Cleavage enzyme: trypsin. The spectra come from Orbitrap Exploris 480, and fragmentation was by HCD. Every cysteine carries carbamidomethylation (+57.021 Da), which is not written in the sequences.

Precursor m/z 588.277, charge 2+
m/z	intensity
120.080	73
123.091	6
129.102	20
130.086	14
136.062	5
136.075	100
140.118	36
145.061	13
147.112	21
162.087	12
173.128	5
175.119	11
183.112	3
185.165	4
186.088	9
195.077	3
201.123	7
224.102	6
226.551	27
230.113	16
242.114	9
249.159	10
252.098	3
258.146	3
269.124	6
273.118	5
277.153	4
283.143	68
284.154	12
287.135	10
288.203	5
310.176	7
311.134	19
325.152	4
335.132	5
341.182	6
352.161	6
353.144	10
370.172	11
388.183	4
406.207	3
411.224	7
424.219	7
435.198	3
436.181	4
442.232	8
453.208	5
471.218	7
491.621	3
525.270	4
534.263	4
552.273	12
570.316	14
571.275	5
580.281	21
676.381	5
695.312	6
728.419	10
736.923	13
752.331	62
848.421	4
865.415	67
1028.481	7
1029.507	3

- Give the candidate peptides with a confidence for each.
  FYLGDNQYR
ID confidence: 0.99

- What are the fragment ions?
  175.119 [y1], 580.281 [y4], 695.312 [y5], 752.331 [y6], 865.415 [y7], 1028.481 [y8], 311.134 [b2], 424.219 [b3], 406.207 [b3-H2O], 283.143 [a2], 249.159 [YL-CO internal], 277.153 [YL internal], 120.080 [imm(F)], 136.075 [imm(Y)]

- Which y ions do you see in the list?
  y1, y4, y5, y6, y7 and y8.

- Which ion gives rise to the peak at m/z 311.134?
  Assignment for m/z 311.134: b2, i.e. the first 2 residues (FY), charge 1+.

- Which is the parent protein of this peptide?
  Pre-mRNA-splicing factor SLU7-A (SMP1, Q9SHY8), residues 279 to 287 (not unique: other genes encoding it, 3).

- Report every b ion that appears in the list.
  b2 and b3.